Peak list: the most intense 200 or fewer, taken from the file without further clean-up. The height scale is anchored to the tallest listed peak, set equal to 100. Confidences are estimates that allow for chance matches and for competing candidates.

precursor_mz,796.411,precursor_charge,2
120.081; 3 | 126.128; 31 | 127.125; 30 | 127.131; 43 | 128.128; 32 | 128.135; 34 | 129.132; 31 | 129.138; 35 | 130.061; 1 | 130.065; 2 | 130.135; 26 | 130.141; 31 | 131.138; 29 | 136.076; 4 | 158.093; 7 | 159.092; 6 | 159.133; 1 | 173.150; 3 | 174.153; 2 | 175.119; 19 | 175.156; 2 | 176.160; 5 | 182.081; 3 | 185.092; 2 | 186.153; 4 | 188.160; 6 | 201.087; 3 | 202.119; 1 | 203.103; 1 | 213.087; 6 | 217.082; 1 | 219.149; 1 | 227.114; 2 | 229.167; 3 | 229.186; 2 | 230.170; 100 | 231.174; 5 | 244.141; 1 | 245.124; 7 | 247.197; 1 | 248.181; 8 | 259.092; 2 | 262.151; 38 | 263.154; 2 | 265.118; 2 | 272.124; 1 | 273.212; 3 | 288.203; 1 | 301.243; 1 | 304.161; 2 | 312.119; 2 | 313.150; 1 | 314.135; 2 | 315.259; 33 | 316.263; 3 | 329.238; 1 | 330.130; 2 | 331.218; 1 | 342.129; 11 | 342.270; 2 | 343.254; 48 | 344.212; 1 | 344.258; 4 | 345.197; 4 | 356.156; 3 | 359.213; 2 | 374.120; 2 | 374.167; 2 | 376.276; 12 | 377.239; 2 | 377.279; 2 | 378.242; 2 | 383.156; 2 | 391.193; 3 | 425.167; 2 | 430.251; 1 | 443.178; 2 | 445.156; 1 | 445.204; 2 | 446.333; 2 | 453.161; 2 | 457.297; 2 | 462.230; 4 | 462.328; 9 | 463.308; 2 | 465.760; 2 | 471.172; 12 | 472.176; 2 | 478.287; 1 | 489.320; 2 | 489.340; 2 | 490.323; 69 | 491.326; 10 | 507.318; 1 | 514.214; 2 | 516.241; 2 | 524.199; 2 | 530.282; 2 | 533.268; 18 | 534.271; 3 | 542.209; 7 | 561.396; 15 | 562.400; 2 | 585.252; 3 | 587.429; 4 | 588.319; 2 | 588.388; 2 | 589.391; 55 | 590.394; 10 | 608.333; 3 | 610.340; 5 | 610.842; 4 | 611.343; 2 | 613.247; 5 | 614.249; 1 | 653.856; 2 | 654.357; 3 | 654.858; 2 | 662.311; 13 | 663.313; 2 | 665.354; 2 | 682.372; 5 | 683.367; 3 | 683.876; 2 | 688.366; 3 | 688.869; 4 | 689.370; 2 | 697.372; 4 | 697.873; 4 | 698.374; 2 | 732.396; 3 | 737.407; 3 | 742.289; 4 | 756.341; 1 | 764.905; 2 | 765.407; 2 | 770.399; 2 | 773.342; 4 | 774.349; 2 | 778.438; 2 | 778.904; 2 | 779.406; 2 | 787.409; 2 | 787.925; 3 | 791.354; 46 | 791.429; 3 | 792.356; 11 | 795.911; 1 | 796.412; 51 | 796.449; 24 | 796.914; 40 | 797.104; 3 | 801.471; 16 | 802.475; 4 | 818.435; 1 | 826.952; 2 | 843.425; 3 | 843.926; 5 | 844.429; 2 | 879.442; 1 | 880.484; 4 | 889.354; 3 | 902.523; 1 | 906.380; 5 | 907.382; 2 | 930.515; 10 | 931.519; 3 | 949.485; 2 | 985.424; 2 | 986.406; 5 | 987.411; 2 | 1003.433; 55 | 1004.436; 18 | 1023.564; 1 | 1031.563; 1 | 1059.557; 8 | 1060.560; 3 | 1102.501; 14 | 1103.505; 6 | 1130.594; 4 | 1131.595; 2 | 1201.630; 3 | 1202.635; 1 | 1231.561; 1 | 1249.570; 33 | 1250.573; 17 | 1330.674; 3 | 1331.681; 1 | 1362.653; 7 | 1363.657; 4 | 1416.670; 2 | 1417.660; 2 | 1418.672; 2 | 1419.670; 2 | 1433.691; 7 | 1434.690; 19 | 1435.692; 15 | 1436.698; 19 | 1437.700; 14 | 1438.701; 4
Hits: {"[+229.1629]-IFVPDEEAAESR": 0.99}
Mods: a TMT 6/10/11-plex tag on the N-terminus; Molecular formula: C67[13C]4H111N16[15N]O24; Backbone bonds with an ion: 11 of 11; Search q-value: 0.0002
Annotation: 230.17 -> tag ion | 490.32 -> b2 | 1003.43 -> y9 | 589.39 -> b3 | 796.41 -> precursor 2+ | 343.25 -> b1 | 791.35 -> y7 | 127.13 -> tag reporter | 796.91 -> precursor 2+ M+1 | 262.15 -> y2 | 129.14 -> tag reporter | 128.14 -> tag reporter | 315.26 -> a1 | 1249.57 -> y11 | 128.13 -> tag reporter | 129.13 -> tag reporter | 126.13 -> tag reporter | 130.14 -> tag reporter | 127.13 -> tag reporter | 131.14 -> tag reporter | 130.14 -> tag reporter | 175.12 -> y1 | 533.27 -> y5 | 1004.44 -> y9 M+1 | 1250.57 -> y11 M+1 | 801.47 -> b5 | 561.40 -> a3 | 1102.50 -> y10 | 662.31 -> y6 | 471.17 -> internal-PDEE | 792.36 -> y7 M+1 | 342.13 -> internal-PDE | 590.39 -> b3 M+1 | 491.33 -> b2 M+1 | 930.52 -> b6 | 462.33 -> a2 | 1059.56 -> b7 | 542.21 -> internal-PDEEA | 158.09 -> y1-NH3 | 245.12 -> y2-NH3 | 1103.51 -> y10 M+1 | 213.09 -> internal-PD | 613.25 -> internal-PDEEAA | 231.17 -> tag ion M+1 | 986.41 -> y9-NH3 | 906.38 -> y8 | 773.34 -> y7-H2O | 344.26 -> b1 M+1 | 1130.59 -> b8 | 802.48 -> b5 M+1 | 462.23 -> y4 | 931.52 -> b6 M+1 | 1201.63 -> b9 | 1060.56 -> b7 M+1 | 1330.67 -> b10 | 201.09 -> internal-EA | 316.26 -> a1 M+1 | 120.08 -> imm F | 889.35 -> y8-NH3 | 534.27 -> y5 M+1 | 391.19 -> y3 | 1131.60 -> b8 M+1 | 985.42 -> y9-H2O | 259.09 -> internal-EE | 663.31 -> y6 M+1 | 774.35 -> y7-H2O M+1 | 562.40 -> a3 M+1 | 787.41 -> precursor-H2O 2+ | 445.20 -> y4-NH3 | 472.18 -> internal-PDEE M+1 | 907.38 -> y8 M+1 | 374.17 -> y3-NH3 | 330.13 -> internal-EEA | 987.41 -> y9-NH3 M+1 | 516.24 -> y5-NH3 | 263.15 -> y2 M+1 | 374.12 -> internal-DEE | 312.12 -> internal-EEA-H2O | 185.09 -> internal-PD-CO | 244.14 -> y2-H2O | 445.16 -> internal-DEEA | 1231.56 -> y11-H2O | 1331.68 -> b10 M+1 | 272.12 -> internal-EAA | 1202.64 -> b9 M+1 | 902.52 -> a6 | 1031.56 -> a7 | 217.08 -> internal-ES | 614.25 -> internal-PDEEAA M+1

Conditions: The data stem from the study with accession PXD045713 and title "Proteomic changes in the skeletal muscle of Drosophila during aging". The sample analysed here came from Drosophila melanogaster. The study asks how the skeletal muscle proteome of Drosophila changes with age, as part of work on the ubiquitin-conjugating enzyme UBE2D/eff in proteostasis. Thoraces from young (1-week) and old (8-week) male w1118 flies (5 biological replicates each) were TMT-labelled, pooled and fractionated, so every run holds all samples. Sample details: run type: fraction series; strain: w1118; material: thorax (skeletal muscle), male; mixed conditions: age 1 week and 8 weeks; fraction: 15. Enzyme used for proteolysis: trypsin. The peptide ions were fragmented by HCD; the mass spectrometer was Orbitrap Fusion.